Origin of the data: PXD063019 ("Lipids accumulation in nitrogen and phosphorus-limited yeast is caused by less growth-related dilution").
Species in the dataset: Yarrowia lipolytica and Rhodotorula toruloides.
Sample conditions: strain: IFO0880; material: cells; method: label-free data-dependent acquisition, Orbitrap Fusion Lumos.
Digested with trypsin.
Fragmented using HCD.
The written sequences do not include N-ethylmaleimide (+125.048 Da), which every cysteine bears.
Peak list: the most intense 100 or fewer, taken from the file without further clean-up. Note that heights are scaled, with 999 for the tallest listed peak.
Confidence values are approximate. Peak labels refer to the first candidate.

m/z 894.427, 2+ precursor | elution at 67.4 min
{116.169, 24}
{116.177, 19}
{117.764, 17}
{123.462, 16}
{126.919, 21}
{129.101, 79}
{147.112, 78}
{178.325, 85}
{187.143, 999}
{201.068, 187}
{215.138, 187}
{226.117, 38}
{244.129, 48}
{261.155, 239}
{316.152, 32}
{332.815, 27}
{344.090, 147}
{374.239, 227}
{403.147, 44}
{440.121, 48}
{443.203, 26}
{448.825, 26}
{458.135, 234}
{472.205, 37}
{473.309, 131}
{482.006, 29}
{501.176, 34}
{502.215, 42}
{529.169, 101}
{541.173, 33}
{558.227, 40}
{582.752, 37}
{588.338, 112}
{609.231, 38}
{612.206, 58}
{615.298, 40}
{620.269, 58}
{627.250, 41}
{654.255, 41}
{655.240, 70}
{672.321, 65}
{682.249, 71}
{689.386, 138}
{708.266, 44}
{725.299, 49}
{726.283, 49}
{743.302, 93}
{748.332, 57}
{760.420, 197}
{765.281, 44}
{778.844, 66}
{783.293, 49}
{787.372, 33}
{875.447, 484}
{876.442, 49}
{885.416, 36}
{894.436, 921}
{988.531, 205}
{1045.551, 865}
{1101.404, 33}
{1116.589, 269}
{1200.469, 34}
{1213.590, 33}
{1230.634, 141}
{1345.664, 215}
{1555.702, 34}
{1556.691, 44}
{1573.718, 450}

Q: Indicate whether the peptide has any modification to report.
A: Modifications to report: none.

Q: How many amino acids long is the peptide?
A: The peptide has 16 residues.

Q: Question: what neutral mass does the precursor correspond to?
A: The m/z less the proton mass (1.00728), all multiplied by 2, is 1786.839 Da.

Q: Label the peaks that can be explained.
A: 187.143 (a2) | 1045.551 (y10) | 875.447 (y8) | 1573.718 (y14) | 1116.589 (y11) | 261.155 (y2) | 458.135 (internal CDN) | 374.239 (y3) | 1345.664 (y13) | 988.531 (y9) | 760.420 (y7) | 215.138 (b2) | 344.090 (internal CD) | 1230.634 (y12) | 689.386 (y6) | 473.309 (y4) | 588.338 (y5) | 529.169 (internal CDNA) | 743.302 (b6) | 129.101 (y1-H2O) | 147.112 (y1) | 655.240 (b5-NH3) | 778.844 (y14-NH3++) | 725.299 (b6-H2O) | 876.442 (y8 iso1) | 726.283 (b6-NH3) | 783.293 (b7-NH3) | 244.129 (y2-NH3) | 1556.691 (y14-NH3) | 403.147 (internal DATD) | 654.255 (b5-H2O) | 558.227 (b4) | 885.416 (precursor-H2O++) | 1555.702 (y14-H2O) | 1213.590 (y12-NH3) | 787.372 (y14++) | 316.152 (internal TDV) | 443.203 (b3)

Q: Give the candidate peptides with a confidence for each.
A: {"TICDNAGLDATDVLNK": "confident, 99%"}

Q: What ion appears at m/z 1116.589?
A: The identity of the m/z 1116.589 peak is y11: the last 11 residues (AGLDATDVLNK), charge 1+.